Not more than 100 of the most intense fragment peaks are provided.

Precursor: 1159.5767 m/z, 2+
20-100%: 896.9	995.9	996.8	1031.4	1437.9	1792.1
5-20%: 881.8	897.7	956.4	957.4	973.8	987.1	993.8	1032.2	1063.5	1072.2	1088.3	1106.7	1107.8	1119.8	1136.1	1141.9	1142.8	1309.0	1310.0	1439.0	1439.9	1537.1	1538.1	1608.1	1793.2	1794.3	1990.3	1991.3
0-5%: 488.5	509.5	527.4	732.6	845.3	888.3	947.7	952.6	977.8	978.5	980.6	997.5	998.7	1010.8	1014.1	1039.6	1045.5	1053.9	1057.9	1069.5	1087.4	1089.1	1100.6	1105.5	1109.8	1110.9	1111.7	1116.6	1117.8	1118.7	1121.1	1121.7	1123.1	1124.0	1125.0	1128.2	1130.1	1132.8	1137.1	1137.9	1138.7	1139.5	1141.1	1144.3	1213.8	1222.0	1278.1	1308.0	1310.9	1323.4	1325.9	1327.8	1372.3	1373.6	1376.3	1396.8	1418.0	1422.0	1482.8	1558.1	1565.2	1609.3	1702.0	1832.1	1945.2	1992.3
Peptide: SGLAPTPSAVESDLNFDELEVK (99%)
Theoretical neutral mass: 2317.1325 Da
Bond coverage: 13 of 21
From protein: V-type proton ATPase subunit a (SELMODRAFT_182335, D8SSN5)
Protein's organism: Selaginella moellendorffii
Residues whose order the peaks leave open: S1-L3, P5-T6, P7-S8, S12-D13, L19-K22
Peak assignments:
488.5 → y4
509.5 → b6-H2O
527.4 → b6
732.6 → y6
881.8 → b10
896.9 → y16^2
993.8 → y8
995.9 → y18^2
1010.8 → b11
1031.4 → y19^2
1106.7 → y9
1107.8 → y9 13C
1308.0 → b14-H2O
1309.0 → y11
1310.0 → y11 13C
1325.9 → b14
1422.0 → b15-H2O
1437.9 → y12
1439.0 → y12 13C
1439.9 → b15
1537.1 → y13
1538.1 → y13 13C
1608.1 → y14
1702.0 → b17
1792.1 → y16
1793.2 → y16 13C
1990.3 → y18
1991.3 → y18 13C

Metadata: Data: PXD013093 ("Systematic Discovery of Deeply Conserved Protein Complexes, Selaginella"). Source species: Selaginella moellendorffii. Protease for the digest: trypsin. Acquisition was done on Orbitrap Fusion Lumos. Low-resolution MS/MS; allow 0.5 m/z on fragment masses.